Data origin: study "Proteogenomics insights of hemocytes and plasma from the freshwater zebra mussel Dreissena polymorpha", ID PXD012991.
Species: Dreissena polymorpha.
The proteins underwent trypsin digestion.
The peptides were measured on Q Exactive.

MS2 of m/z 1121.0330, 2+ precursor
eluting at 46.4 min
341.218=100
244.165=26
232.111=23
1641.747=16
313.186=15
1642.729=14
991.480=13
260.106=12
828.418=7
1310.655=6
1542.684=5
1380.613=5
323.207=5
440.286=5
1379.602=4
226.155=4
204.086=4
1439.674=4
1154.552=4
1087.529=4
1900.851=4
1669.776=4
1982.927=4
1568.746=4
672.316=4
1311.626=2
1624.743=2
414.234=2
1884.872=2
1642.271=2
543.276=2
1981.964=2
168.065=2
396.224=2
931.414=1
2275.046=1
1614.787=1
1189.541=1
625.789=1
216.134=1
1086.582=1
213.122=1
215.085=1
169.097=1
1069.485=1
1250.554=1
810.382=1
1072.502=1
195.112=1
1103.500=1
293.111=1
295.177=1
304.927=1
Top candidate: C(+57.02)VPSKTEEGVYEC(+57.02)VYVPPK
Est. probability: 99%
Other possibilities: none
Formula: C99H153N23O32S2
Monoisotopic mass: 2240.0493 Da
Error: +0.9 ppm
Intensity explained: 78%
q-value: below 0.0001
Protein match: Uncharacterized protein (DPMN_118122, A0A9D4JN80)
Protein positions: 305-323
Precursor neutral mass: 2240.051 Da
Residues the ladder does not order: C1-V2, S4-K5, G9-V10, C13-Y15, P18-K19
Annotated peaks:
- y3, 341.218
- y2, 244.165
- a2, 232.111
- internal-PSK, 313.186
- y8, 991.480
- b2, 260.106
- y11, 1310.655
- b12 iso1, 1380.613
- y3-18, 323.207
- y4, 440.286
- b12, 1379.602
- y2-18, 226.155
- y12, 1439.674
- y9, 1154.552
- b10, 1087.529
- b16, 1900.851
- y14, 1669.776
- y13, 1568.746
- internal-PSKTEE, 672.316
- internal-PSKT, 414.234
- y16, 1884.872
- internal-PSKTE, 543.276
- y17, 1981.964
- b8, 931.414
- b11(2+), 625.789
- internal-SK, 216.134
- b10-18, 1069.485
- b11, 1250.554
- internal-PP, 195.112
- internal-YE, 293.111
- internal-PSK-18, 295.177